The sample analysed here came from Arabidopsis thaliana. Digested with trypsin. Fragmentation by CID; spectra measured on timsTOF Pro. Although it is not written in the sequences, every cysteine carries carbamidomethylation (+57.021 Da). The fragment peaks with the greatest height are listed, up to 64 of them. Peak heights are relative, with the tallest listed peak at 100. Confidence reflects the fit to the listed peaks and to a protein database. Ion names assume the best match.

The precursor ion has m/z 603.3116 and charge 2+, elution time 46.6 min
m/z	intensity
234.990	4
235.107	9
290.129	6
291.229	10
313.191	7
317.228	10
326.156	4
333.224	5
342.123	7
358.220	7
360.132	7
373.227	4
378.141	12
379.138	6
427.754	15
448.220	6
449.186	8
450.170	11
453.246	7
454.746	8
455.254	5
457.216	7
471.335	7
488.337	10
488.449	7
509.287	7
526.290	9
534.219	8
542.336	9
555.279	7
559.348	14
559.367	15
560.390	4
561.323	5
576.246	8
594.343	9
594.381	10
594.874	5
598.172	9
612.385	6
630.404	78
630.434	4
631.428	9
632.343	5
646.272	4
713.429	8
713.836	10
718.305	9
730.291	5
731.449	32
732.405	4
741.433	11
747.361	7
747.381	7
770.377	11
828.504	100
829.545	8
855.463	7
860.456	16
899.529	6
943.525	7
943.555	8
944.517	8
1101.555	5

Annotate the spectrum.
y5	559.348
y6	630.404
y7	731.449
y8	828.504
y9	943.525
b5	576.246
b7	718.305
y5-NH3	542.336
y6-H2O	612.385
y7-H2O	713.429
a2	235.107

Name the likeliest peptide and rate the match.
#1 DFDPTAAISLR (99%)

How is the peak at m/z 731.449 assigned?
m/z 731.449 is y7: the last 7 residues (TAAISLR), charge 1+.

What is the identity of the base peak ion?
The annotation at m/z 828.504 is y8, which stands for the last 8 residues (PTAAISLR), charge 1+.

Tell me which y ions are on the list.
y5, y6, y7, y8 and y9.

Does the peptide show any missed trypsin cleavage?
The peptide contains none.